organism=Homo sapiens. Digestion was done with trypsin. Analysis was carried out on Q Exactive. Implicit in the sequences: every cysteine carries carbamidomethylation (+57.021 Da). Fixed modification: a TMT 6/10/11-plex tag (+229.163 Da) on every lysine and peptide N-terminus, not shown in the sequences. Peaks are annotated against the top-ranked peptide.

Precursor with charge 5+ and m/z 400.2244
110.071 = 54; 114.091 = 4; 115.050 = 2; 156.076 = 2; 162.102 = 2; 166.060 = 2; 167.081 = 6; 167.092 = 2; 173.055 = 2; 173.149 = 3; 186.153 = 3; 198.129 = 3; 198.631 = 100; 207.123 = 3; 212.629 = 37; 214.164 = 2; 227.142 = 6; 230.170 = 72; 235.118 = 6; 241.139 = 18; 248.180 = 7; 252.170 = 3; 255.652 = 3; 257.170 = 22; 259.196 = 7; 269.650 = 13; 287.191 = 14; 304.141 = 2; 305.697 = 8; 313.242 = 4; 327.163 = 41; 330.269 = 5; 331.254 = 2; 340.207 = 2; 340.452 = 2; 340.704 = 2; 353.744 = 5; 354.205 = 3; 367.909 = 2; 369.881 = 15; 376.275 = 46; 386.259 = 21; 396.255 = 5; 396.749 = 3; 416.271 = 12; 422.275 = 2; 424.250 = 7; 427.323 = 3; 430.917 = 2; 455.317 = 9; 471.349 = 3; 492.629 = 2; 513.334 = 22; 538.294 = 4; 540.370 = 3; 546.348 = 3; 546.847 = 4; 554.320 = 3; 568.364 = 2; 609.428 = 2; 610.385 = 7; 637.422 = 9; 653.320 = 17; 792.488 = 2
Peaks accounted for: 110.071 (immonium H), 115.050 (internal-GG), 173.055 (internal-GD), 207.123 (internal-PH-CO), 212.629 (b2 2+), 230.170 (whole tag), 235.118 (internal-PH), 241.139 (b3 2+), 257.170 (y2 2+), 259.196 (a1), 269.650 (b4 2+), 287.191 (b1), 305.697 (y3 2+), 327.163 (b5 2+), 340.207 (y4-H3PO4 2+), 369.881 (b7 3+), 376.275 (y1), 396.255 (a2), 396.749 (y5-H3PO4 2+), 424.250 (b2), 427.323 (internal-PK-CO), 455.317 (internal-PK), 471.349 (internal-KL), 513.334 (y2), 538.294 (b4), 554.320 (b7 2+), 610.385 (y3), 653.320 (b5), 792.488 (y5-H3PO4)
Ranked matches:
1. GHGGDPKLS[+79.9663]PHK (99%)
Mods: phosphorylation on S9 | Elemental formula: C77[13C]12H145N21[15N]3O25P | Bonds covered: 9 of 11 | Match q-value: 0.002 | Protein match: Immortalization up-regulated protein (IMUP, Q9GZP8) | Protein positions: 21-32 | Taxon: Homo sapiens | Precursor neutral mass: 1996.086 Da | Termini: one end was not made by the enzyme | Order taken from the database: P6-K7, L8-S9